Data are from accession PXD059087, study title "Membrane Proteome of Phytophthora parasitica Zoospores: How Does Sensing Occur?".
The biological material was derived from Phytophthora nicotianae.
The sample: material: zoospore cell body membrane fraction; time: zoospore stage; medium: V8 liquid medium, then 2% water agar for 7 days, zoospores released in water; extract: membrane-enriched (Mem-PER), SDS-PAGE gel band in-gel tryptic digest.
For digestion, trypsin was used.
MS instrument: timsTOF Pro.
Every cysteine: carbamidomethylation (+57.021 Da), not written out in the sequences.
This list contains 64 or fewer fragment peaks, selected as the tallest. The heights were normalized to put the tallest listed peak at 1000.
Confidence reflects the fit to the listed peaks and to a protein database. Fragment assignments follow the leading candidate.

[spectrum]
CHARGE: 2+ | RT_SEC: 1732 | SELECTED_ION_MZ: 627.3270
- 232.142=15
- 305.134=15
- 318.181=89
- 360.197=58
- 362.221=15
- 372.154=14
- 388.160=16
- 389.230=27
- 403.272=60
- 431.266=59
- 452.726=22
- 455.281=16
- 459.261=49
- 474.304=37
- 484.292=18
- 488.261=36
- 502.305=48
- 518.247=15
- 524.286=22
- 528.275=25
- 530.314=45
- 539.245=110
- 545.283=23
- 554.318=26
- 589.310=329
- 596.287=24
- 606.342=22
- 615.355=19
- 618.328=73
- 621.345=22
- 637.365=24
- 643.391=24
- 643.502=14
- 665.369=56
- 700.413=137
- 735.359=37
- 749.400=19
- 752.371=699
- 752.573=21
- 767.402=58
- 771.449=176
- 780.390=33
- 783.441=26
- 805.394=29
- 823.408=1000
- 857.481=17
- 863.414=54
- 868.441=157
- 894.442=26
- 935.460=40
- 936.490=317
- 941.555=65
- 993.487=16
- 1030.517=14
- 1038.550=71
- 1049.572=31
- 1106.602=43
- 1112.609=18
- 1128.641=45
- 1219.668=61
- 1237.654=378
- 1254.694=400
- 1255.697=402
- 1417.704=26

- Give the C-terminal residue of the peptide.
  R = arginine.

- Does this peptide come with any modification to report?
  Modifications to report: none.

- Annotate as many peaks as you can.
  232.142 y2 +GR
360.197 y3 +Q
488.261 y4 +Q
589.310 y5 +T
752.371 y6 +Y
823.408 y7 +A
936.490 y8 +L
1049.572 y9 +L
1106.602 y10 +G
318.181 b3 +FGL
431.266 b4 +L
502.305 b5 +A
665.369 b6 +Y
805.394 y7-H2O
545.283 y10-NH3++
484.292 b5-H2O
403.272 a4
618.328 p-H2O++

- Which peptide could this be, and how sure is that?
  FGLLAYTQQGR
Assignment confidence: probable

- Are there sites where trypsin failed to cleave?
  None were missed.

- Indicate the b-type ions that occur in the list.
  b3, b4, b5 and b6.